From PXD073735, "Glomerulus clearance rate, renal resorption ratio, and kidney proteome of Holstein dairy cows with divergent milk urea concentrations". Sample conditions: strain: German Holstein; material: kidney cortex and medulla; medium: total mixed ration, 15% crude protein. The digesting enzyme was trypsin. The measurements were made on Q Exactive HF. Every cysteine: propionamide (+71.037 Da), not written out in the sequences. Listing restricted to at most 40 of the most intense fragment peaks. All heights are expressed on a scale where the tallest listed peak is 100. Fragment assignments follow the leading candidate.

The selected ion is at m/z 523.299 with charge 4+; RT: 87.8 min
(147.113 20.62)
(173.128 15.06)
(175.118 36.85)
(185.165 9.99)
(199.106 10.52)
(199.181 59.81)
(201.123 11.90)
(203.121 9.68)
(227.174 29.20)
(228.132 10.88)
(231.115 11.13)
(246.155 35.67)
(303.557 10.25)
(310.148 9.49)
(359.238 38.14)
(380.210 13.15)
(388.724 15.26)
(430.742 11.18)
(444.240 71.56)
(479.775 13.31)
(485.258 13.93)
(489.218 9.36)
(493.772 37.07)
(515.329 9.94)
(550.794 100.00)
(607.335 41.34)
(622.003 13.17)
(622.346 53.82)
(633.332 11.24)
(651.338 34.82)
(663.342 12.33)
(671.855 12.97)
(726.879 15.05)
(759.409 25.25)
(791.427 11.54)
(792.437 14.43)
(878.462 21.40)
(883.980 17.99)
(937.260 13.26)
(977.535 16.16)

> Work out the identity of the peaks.
175.118 y1 +R, 246.155 y2 +A, 359.238 y3 +L, 651.338 y5 +EY, 878.462 y7 +NL, 977.535 y8 +V, 883.980 y16²⁺, 622.003 y17³⁺ +P, 227.174 b2 +II, 622.346 b7, 633.332 y5-H2O, 430.742 y7-H2O²⁺, 199.181 a2, 228.132 QV internal

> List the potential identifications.
#1 IIPPGSGIIHQVNLEYLAR [firm, 99%]

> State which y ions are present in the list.
y1, y2, y3, y5, y7, y8, y16 and y17.

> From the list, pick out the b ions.
b2 and b7.

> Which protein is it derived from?
Cytoplasmic aconitate hydratase (ACO1, Q0VCU1), residues 169 to 187.

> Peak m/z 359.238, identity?
The signal at m/z 359.238 corresponds to y3, namely the last 3 residues (LAR), charge 1+.